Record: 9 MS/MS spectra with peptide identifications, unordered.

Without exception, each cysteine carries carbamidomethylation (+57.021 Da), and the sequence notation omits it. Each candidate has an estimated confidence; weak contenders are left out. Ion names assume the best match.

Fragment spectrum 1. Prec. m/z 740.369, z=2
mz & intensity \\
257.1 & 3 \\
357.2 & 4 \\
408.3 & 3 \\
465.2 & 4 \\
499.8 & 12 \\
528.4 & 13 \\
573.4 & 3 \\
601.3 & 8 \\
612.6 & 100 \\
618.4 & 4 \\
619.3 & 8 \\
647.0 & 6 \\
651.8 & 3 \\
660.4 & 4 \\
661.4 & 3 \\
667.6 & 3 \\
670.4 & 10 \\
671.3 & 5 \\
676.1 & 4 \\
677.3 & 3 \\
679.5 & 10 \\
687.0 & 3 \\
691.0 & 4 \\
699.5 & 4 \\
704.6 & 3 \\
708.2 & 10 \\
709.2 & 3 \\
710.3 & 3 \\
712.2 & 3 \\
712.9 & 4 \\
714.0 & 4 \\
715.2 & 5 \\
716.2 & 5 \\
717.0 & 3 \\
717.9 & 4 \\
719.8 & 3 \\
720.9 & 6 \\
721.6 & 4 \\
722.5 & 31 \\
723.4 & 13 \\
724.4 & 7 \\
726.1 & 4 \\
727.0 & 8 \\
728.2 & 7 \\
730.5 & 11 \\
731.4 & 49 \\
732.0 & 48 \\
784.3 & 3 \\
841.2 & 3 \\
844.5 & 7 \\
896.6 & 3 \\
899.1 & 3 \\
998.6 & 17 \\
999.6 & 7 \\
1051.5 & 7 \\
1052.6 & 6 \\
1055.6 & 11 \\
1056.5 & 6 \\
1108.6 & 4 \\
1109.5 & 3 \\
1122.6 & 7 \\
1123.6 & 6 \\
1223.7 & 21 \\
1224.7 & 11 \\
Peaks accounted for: {"573.4": "y7", "660.4": "y8", "844.5": "y10", "998.6": "y12", "499.8": "y12++", "1055.6": "y13", "528.4": "y13++", "1223.7": "y15", "612.6": "y15++", "257.1": "b2", "357.2": "y4-NH3", "730.5": "y9-NH3", "1108.6": "y14-H2O", "408.3": "b4-NH3", "465.2": "b5-NH3", "618.4": "b7-H2O", "619.3": "b7-NH3", "731.4": "precursor-H2O++", "999.6": "y12 isotope", "1056.5": "y13 isotope", "1224.7": "y15 isotope"}
Potential peptides:
* QQPAGPGPSSGAAAAGR, probability 90%
From protein: U3 small nucleolar RNA-associated protein 22 (CHLRE_07g332800v5, A0A2K3DK03)
Protein's organism: Chlamydomonas reinhardtii

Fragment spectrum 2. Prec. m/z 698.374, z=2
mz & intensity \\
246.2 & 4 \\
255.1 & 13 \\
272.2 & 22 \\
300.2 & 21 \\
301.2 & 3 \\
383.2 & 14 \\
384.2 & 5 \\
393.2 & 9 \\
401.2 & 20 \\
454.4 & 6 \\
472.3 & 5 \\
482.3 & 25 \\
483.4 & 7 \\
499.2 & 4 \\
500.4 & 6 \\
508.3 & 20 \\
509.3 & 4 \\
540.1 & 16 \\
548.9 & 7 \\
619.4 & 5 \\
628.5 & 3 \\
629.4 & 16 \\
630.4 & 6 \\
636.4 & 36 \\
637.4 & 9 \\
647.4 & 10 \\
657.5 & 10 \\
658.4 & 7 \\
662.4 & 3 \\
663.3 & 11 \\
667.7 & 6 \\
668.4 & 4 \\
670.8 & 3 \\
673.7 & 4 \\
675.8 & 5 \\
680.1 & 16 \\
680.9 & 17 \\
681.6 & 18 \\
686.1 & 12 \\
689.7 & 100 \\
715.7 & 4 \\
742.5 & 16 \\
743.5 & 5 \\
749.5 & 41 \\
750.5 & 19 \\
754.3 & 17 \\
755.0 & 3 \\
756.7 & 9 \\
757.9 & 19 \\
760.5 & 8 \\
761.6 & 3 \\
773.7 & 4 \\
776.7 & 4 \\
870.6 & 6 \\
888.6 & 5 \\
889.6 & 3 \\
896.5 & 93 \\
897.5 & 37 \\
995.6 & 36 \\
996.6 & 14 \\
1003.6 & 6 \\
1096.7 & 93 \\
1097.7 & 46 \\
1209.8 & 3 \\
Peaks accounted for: {"246.2": "y2", "393.2": "y3", "508.3": "y4", "636.4": "y5", "749.5": "y6", "896.5": "y7", "995.6": "y8", "1096.7": "y9", "548.9": "y9++", "1209.8": "y10", "300.2": "b2", "401.2": "b3", "500.4": "b4", "647.4": "b5", "760.5": "b6", "888.6": "b7", "1003.6": "b8", "540.1": "y9-H2O++", "383.2": "b3-H2O", "482.3": "b4-H2O", "629.4": "b5-H2O", "742.5": "b6-H2O", "870.6": "b7-H2O", "272.2": "a2", "472.3": "a4", "689.7": "precursor-H2O++", "483.4": "b4-H2O isotope", "509.3": "y4 isotope", "637.4": "y5 isotope", "743.5": "b6-H2O isotope", "750.5": "y6 isotope", "761.6": "b6 isotope", "889.6": "b7 isotope", "897.5": "y7 isotope", "996.6": "y8 isotope", "1097.7": "y9 isotope"}
Potential peptides:
* WLTVFLQDFAR, probability 99%
From protein: Gem-associated protein 2 (CHLRE_09g405650v5, A0A2K3DF81)
Protein's organism: Chlamydomonas reinhardtii

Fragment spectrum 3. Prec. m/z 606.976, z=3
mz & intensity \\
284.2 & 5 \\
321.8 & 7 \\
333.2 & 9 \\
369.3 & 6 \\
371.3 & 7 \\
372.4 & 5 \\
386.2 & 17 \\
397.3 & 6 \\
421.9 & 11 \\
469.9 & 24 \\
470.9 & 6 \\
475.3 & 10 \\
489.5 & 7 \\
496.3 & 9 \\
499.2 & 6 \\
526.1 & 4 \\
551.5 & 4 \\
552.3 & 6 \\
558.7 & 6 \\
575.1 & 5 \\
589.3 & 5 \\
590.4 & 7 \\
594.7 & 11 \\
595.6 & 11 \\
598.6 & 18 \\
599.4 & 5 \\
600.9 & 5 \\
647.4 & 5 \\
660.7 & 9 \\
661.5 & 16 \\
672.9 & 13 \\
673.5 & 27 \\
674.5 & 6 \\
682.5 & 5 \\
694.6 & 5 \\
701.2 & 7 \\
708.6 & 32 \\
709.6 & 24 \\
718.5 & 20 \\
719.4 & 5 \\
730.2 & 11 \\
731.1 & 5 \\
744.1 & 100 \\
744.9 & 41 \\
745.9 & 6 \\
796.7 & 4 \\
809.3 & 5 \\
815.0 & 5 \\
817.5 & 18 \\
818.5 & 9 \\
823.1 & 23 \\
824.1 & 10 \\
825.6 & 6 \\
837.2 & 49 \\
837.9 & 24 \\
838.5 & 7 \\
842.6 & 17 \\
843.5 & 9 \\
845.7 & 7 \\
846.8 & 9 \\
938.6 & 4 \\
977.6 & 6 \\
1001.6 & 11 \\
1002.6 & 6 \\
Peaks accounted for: {"333.2": "y2", "475.3": "y4", "977.6": "y8", "489.5": "y8++", "589.3": "y10++", "718.5": "y12++", "842.6": "b7", "421.9": "b7++", "672.9": "b11++", "708.6": "b12++", "744.1": "b13++", "837.2": "b14++", "386.2": "y3-H2O or b6++", "496.3": "b4-NH3 or b13+++", "843.5": "b7 isotope"}
Potential peptides:
* ARREEEAPYLEAAWK, probability 99%
From protein: Eukaryotic translation initiation factor 3 subunit A (CHLRE_13g564250v5, A0A2K3CZ51)
Protein's organism: Chlamydomonas reinhardtii

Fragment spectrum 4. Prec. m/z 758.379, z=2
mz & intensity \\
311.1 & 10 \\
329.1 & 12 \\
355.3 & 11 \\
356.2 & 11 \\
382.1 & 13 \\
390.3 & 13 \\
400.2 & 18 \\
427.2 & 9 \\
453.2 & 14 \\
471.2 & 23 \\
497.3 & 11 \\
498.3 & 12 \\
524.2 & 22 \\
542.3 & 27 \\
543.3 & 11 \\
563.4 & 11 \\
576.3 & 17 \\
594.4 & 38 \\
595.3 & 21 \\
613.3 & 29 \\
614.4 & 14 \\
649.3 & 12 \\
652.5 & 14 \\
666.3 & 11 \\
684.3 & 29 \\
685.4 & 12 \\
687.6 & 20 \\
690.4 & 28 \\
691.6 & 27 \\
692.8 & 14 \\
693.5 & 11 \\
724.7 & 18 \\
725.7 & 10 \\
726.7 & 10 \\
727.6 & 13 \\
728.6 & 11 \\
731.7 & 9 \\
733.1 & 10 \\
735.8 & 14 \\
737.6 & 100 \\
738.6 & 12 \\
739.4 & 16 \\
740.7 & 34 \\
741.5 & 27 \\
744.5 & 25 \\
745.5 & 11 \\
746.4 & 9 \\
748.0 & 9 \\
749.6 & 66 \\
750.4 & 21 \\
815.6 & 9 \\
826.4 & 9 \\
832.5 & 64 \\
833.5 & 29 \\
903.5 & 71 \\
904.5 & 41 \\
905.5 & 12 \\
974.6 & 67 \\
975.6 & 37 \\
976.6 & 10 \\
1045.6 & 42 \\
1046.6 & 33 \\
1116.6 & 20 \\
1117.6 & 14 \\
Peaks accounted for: {"390.3": "y3", "576.3": "y5", "690.4": "y6", "832.5": "y8", "903.5": "y9", "974.6": "y10", "1045.6": "y11", "1116.6": "y12", "594.4": "y13++", "687.6": "y15++", "329.1": "b4", "400.2": "b5", "471.2": "b6", "542.3": "b7", "613.3": "b8", "684.3": "b9", "826.4": "b11", "311.1": "b4-H2O", "382.1": "b5-H2O", "453.2": "b6-H2O", "524.2": "b7-H2O", "666.3": "b9-H2O", "749.6": "precursor-H2O++", "543.3": "b7 isotope", "614.4": "b8 isotope", "685.4": "b9 isotope", "833.5": "y8 isotope", "904.5": "y9 isotope", "975.6": "y10 isotope", "1046.6": "y11 isotope", "1117.6": "y12 isotope"}
Potential peptides:
* AAADAAAAAAANGESKR, probability 99%
From protein: Uncharacterized protein (CHLRE_12g507150v5, A0A2K3D2W6)
Protein's organism: Chlamydomonas reinhardtii

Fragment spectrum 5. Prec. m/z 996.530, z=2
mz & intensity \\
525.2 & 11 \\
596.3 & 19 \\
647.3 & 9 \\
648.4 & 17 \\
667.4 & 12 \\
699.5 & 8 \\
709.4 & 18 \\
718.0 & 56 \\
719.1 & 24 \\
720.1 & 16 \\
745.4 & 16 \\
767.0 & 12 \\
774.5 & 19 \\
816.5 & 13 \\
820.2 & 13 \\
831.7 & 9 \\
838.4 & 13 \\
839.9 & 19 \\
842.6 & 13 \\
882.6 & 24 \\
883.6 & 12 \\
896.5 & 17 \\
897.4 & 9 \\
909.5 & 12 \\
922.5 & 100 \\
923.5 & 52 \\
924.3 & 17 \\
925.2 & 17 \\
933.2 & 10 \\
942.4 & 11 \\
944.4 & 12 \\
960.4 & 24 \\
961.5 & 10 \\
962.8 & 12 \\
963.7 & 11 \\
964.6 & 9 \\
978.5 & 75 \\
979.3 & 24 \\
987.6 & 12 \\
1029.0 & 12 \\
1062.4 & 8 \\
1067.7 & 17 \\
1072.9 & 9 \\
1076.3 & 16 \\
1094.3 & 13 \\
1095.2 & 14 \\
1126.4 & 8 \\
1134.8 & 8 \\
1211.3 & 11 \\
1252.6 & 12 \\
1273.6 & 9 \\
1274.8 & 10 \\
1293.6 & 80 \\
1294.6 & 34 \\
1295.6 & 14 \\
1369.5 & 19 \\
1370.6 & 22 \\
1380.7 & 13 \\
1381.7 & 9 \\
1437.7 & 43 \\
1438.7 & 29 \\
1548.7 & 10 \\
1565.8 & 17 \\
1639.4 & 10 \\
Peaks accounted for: {"525.2": "y5", "596.3": "y6", "709.4": "y7", "838.4": "y8", "909.5": "y9", "1293.6": "y13", "647.3": "y13++", "1380.7": "y14", "1437.7": "y15", "1565.8": "y16", "839.9": "y17++", "896.5": "y18++", "699.5": "b7", "987.6": "precursor-H2O++", "1294.6": "y13 isotope", "1381.7": "y14 isotope", "1438.7": "y15 isotope"}
Potential peptides:
* SILLQGSPESAAELAGGHVR, probability 99%
From protein: G8 domain-containing protein (CHLRE_06g279700v5, A0A2K3DPJ3)
Protein's organism: Chlamydomonas reinhardtii

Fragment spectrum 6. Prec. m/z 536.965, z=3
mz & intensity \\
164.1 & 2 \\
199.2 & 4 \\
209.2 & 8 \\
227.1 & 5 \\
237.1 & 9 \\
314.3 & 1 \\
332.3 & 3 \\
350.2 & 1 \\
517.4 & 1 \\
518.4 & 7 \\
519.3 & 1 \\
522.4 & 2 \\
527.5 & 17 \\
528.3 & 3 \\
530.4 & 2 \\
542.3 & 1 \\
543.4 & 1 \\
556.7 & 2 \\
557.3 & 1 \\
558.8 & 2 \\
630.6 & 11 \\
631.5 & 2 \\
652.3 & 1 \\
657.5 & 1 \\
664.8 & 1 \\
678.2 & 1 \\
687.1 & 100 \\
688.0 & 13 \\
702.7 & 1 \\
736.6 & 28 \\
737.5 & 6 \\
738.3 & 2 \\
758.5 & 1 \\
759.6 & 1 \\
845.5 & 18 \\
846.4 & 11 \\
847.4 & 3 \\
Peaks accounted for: {"630.6": "y10++", "687.1": "y11++", "736.6": "y12++", "237.1": "b2", "332.3": "b3-H2O", "209.2": "a2"}
Potential peptides:
* HVIFNTPQRPLMR, probability 90%

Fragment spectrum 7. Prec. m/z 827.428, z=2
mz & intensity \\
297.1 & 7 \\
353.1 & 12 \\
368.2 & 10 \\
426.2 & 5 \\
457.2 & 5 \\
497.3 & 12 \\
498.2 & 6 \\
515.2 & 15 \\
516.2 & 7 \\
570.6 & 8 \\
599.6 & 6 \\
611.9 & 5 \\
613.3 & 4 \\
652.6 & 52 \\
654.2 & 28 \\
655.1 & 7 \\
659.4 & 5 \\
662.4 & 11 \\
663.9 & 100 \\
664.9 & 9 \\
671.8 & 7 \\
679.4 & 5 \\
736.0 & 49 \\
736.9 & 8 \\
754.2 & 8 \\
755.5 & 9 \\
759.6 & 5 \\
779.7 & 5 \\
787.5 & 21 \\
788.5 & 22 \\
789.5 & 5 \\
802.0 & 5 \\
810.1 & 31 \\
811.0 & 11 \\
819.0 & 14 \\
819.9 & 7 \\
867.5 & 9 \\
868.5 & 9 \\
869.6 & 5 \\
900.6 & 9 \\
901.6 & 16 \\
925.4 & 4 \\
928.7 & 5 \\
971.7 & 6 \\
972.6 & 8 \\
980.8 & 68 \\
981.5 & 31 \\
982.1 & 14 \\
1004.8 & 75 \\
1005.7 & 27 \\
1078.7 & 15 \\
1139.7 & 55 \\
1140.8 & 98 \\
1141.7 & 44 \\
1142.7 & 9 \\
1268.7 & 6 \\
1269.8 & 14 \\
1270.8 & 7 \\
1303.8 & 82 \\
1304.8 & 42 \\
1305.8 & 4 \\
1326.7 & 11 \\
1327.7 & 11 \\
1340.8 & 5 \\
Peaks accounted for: {"659.4": "y7", "787.5": "y9", "900.6": "y10", "971.7": "y11", "1139.7": "y13", "1268.7": "y14", "515.2": "b6", "867.5": "b10", "297.1": "b4-H2O", "368.2": "b5-H2O", "497.3": "b6-H2O", "516.2": "b6 isotope"}
Potential peptides:
* EGGAAEPAALGAAAEAAVK, probability 90%
From protein: RING-type domain-containing protein (CHLRE_03g144687v5, A0A2K3DV51)
Protein's organism: Chlamydomonas reinhardtii

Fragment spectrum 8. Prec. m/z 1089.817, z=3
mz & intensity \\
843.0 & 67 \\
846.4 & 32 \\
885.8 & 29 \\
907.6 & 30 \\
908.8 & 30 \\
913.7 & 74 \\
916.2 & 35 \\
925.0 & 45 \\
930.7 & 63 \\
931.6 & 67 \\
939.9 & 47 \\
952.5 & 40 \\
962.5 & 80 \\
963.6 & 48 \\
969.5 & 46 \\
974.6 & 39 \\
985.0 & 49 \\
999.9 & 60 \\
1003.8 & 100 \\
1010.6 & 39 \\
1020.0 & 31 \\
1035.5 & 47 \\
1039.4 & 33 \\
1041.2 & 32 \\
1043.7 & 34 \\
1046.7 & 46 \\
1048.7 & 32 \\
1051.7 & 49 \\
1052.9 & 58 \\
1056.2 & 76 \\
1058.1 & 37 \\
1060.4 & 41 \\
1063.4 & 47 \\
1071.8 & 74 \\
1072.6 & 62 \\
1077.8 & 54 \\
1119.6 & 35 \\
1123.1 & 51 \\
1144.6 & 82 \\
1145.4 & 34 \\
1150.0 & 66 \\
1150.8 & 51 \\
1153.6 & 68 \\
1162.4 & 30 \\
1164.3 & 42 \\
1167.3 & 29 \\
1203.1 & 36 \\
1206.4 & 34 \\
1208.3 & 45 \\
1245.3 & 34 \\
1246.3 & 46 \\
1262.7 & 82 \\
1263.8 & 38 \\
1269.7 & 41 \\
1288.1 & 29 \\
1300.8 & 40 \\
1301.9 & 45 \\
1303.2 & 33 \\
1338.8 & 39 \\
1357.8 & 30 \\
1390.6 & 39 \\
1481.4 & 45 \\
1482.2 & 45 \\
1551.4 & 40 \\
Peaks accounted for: {"962.5": "y9", "1077.8": "y10", "1262.7": "y12", "939.9": "y17++", "1300.8": "y23++", "969.5": "b9", "1003.8": "b18++", "1153.6": "b21++", "1246.3": "b24++", "1303.2": "b25++", "1338.8": "b26++", "1481.4": "b28++", "963.6": "y9 isotope", "1263.8": "y12 isotope"}
Potential peptides:
* ATVSGDHWDHGLNGENWEGKDGAGNAWVCK, probability 90%
From protein: Carbonic anhydrase 1 (CAH1, P20507)
Protein's organism: Chlamydomonas reinhardtii

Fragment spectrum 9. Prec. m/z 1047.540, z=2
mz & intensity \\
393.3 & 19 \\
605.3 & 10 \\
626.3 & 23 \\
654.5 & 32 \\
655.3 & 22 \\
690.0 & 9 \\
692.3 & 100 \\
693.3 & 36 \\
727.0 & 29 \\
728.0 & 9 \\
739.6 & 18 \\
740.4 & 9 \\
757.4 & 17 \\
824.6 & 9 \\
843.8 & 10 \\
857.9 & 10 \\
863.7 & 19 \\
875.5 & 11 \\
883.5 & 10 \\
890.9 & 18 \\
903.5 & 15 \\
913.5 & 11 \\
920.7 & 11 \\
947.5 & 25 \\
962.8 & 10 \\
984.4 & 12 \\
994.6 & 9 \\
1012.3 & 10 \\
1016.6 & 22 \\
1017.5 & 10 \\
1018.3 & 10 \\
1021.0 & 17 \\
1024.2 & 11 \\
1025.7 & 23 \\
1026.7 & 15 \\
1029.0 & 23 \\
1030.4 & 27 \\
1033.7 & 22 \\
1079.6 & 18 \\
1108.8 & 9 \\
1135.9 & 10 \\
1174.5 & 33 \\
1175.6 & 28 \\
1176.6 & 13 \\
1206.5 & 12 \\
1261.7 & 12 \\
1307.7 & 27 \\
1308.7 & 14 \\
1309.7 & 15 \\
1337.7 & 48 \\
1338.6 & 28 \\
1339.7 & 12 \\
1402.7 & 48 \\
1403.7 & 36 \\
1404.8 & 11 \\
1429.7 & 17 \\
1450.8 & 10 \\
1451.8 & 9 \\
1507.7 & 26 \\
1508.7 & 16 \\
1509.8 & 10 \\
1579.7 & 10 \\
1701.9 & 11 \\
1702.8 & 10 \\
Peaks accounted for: {"393.3": "y3", "605.3": "y5", "692.3": "y6", "1174.5": "y11", "1337.7": "y12", "1450.8": "y13", "1507.7": "y14", "890.9": "y17++", "947.5": "y18++", "757.4": "b8", "1402.7": "b14", "1701.9": "b17", "626.3": "b7-H2O", "693.3": "y6 isotope", "1175.6": "y11 isotope", "1338.6": "y12 isotope", "1403.7": "b14 isotope", "1451.8": "y13 isotope", "1508.7": "y14 isotope", "1702.8": "b17 isotope"}
Potential peptides:
* TVLMAAGLYKPAADSPDFAR, probability 90%
From protein: Uncharacterized protein (CHLRE_12g494750v5, A8JDN4)
Protein's organism: Chlamydomonas reinhardtii

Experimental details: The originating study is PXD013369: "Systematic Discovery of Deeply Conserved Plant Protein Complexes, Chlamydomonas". Organism: Chlamydomonas reinhardtii. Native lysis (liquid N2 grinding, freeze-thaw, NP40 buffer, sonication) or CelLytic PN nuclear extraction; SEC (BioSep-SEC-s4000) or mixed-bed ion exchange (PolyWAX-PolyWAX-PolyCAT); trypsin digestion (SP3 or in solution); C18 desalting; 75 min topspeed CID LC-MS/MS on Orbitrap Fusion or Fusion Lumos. Digestion enzyme: trypsin. MS2 resolution: low (0.5 m/z tolerance).